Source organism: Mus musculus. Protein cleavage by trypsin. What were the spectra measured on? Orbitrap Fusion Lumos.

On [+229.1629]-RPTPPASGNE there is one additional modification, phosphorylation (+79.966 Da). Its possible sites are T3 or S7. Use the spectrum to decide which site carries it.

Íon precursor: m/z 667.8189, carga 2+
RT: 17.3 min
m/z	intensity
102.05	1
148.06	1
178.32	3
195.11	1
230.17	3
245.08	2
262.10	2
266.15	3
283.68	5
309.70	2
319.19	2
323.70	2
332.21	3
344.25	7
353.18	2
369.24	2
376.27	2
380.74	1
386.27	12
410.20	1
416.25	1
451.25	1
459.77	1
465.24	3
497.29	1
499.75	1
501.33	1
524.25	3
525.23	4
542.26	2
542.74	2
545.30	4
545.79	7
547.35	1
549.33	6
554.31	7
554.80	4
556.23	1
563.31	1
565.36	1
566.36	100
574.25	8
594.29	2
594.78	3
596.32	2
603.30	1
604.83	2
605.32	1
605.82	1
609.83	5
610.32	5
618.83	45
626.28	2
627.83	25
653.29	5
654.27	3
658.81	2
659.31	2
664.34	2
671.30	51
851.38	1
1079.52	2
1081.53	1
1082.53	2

Judged by b6²⁺ at 465.24, y6 at 574.25 and y7 at 671.30, the fit is to T3 and not to S7. Localized to T3: [+229.1629]-RPT[+79.9663]PPASGNE.

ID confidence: almost certain, 99%
Peak annotations: b3-H3PO4 566.36 | y7 671.30 | precursor-H3PO4²⁺ 618.83 | b1 386.27 | y6 574.25 | y7-H2O 653.29 | b9-H3PO4²⁺ 545.30 | int. PPA 266.15 | y7-NH3 654.27 | cleaved tag 230.17 | int. PPASGN 524.25 | b6²⁺ 465.24 | precursor-H2O²⁺ 658.81 | int. PPAS 353.18 | precursor-NH3²⁺ 659.31 | y2-NH3 245.08 | b9²⁺ 594.29 | y2 262.10 | b3 664.34 | b6-H3PO4²⁺ 416.25 | y6-H2O 556.23 | b5-H3PO4²⁺ 380.74 | Imm-E 102.05 | y1 148.06 | int. PP 195.11 | int. PPASG 410.20 | b7-H2O²⁺ 499.75 | y9-H3PO4 851.38 | b7-H3PO4²⁺ 459.77